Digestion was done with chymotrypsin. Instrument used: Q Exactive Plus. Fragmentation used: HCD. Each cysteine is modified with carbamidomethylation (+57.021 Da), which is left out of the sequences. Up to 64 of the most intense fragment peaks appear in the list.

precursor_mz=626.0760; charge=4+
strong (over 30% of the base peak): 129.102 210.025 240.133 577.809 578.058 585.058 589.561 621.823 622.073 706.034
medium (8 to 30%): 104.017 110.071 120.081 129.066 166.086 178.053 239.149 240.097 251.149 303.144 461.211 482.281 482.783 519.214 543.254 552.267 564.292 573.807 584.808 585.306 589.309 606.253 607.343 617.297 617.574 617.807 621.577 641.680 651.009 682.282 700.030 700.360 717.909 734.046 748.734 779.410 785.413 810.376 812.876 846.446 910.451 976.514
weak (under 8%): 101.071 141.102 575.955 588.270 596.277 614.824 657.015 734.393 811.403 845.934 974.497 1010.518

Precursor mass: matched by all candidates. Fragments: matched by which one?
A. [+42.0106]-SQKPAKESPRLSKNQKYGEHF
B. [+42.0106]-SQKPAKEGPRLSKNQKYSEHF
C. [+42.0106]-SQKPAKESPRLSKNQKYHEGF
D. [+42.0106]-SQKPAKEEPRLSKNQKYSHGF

Option B.

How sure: high, 99%
Labelled peaks:
- imm. Q, 101.071
- imm. H, 110.071
- imm. F, 120.081
- y1, 166.086
- b2-H2O, 240.097
- y2, 303.144
- y7-NH3²⁺, 461.211
- y4, 519.214
- y14³⁺, 564.292
- b16³⁺, 607.343
- precursor-H2O⁴⁺, 621.577
- precursor-NH3⁴⁺, 621.823
- precursor-NH3⁴⁺ isotope, 622.073
- y5, 682.282
- y18³⁺, 706.034
- y19³⁺, 748.734
- b20³⁺, 779.410
- y6, 810.376
- y14²⁺, 845.934
- y15²⁺, 910.451
- y16²⁺, 974.497